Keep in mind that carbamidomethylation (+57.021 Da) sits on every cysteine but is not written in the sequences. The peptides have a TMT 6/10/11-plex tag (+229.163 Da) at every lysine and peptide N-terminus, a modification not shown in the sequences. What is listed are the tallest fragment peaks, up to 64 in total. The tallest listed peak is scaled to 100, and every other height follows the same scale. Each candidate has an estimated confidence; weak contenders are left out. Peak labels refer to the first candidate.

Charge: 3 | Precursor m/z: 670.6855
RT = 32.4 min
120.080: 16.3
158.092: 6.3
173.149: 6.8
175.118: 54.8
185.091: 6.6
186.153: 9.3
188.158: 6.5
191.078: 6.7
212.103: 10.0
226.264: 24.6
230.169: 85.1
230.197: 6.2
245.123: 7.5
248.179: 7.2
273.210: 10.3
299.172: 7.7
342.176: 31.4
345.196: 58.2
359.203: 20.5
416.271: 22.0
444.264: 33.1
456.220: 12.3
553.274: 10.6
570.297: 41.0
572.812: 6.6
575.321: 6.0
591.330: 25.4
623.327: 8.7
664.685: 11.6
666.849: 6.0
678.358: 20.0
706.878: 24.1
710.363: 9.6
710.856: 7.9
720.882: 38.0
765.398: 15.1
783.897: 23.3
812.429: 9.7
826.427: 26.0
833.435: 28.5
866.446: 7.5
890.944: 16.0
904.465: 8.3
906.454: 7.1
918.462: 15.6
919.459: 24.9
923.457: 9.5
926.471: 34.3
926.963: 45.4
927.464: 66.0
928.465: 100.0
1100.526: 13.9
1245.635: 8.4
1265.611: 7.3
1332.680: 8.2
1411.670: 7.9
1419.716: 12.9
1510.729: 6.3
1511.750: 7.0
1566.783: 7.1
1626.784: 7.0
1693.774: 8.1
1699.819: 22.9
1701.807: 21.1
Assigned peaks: 120.080: Imm-F; 158.092: y1-17; 175.118: y1; 185.091: int. PS; 212.103: int. PN; 230.169: intact tag; 245.123: y2-17; 342.176: y3-17; 345.196: b1; 359.203: y3; 416.271: a2; 444.264: b2; 456.220: y4-17; 553.274: y5-17; 570.297: y5; 572.812: y8(2+); 591.330: b3; 623.327: y9(2+); 664.685: prec-18(3+); 666.849: y10(2+); 678.358: b4; 710.363: y11(2+); 720.882: b9(2+); 765.398: b5; 783.897: y12(2+); 826.427: b11(2+); 833.435: y13(2+); 866.446: b6; 918.462: b13(2+); 923.457: b7; 1245.635: y9; 1332.680: y10; 1419.716: y11; 1566.783: y12
Possible peptides: {"DVFSSTGCKPNPSR": "99%"}
Molecular formula: C80[13C]8H142N22[15N]2O27S
Monoisotopic mass: 2009.0406 Da
Error: -2.9 ppm
Share of listed intensity explained: 57%
Backbone bonds with an ion: 10 of 13
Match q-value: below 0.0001
Precursor neutral mass: 2009.035 Da
Stretches of unproven order: C8-K9, P10-N11, P12-S13

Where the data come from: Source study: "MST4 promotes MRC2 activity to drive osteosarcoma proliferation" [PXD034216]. Species of origin: Homo sapiens. Sample details: strain: SaOS-2; material: osteosarcoma cells; tmt mix: MST4 overexpression and empty vector control, three replicates each. Protein cleavage by trypsin. Precursors were fragmented using HCD; instrument: Orbitrap Fusion.